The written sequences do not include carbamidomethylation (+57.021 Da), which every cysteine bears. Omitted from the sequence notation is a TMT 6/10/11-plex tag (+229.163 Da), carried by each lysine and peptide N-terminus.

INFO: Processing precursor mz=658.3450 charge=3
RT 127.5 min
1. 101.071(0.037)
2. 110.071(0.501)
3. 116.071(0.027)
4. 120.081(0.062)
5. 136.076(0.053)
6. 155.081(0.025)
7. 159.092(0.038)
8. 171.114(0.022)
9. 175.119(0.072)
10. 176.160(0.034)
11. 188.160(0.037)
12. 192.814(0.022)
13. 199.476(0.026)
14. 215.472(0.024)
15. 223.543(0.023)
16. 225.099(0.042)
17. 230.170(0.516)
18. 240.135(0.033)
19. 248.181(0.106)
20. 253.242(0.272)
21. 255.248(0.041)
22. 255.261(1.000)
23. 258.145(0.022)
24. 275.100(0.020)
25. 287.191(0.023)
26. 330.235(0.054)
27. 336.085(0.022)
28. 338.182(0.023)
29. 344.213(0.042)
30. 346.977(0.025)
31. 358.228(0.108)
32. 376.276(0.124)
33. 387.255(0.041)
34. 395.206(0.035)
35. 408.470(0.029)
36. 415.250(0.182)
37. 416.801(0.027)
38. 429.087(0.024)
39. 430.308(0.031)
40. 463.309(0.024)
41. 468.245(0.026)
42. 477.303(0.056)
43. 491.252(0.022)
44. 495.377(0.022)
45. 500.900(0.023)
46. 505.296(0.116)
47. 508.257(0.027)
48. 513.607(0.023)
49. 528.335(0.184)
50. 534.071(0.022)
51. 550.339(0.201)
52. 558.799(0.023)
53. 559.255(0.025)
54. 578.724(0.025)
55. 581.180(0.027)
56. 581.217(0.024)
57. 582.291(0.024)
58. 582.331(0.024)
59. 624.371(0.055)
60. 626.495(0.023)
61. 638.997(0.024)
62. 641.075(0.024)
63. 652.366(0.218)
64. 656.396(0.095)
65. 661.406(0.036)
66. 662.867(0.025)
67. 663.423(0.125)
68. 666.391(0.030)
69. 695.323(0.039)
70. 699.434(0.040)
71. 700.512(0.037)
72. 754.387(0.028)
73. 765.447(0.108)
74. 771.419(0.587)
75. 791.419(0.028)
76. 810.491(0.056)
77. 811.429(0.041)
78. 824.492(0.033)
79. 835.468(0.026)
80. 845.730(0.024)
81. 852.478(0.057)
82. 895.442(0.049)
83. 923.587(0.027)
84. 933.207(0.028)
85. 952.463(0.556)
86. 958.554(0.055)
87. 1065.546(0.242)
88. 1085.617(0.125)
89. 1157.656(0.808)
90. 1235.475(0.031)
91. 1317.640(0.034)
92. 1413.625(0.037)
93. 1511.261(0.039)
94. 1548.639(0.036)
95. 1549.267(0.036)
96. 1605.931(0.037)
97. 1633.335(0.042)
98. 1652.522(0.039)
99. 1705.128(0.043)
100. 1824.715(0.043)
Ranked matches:
1. NAIQDHIGSLNWGYR (firm, 99%)
Modified residues: only the fixed ones | Calculated monoisotopic mass: 1972.0118 Da | Intensity explained: 39% | Bonds covered: 12 of 14 | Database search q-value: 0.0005 | From protein: thioredoxin-disulfide reductase (NADPH) (MGAL_10B081828, A0A8B6BUY9) | Position in protein: 203-217 | Measured neutral mass: 1972.013 Da
What each peak is:
175.12  y(1) +R
338.18  y(2) +Y
395.21  y(3) +G
695.32  y(5) +NW
895.44  y(7) +SL
952.46  y(8) +G
1065.55  y(9) +I
1317.64  y(11) +DH
344.21  b(1) +N
415.25  b(2) +A
528.34  b(3) +I
656.40  b(4) +Q
771.42  b(5) +D
754.39  b(5)-NH3
387.26  a(2)
240.14  internal IGS-H2O
258.15  internal IGS
101.07  imm. Q
110.07  imm. H
136.08  imm. Y
159.09  imm. W
230.17  cleaved tag

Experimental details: In terms of species, the sample is from Mytilus galloprovincialis. The sample: run type: fraction series; material: gills; mixed conditions: control, solvent control (acetone) and TDCPP 10 µg/L at 7 and 28 days; extract: high pH reversed-phase peptide fraction; fraction: fraction 8. The peptides result from digestion with trypsin. Instrument: LTQ Orbitrap Elite.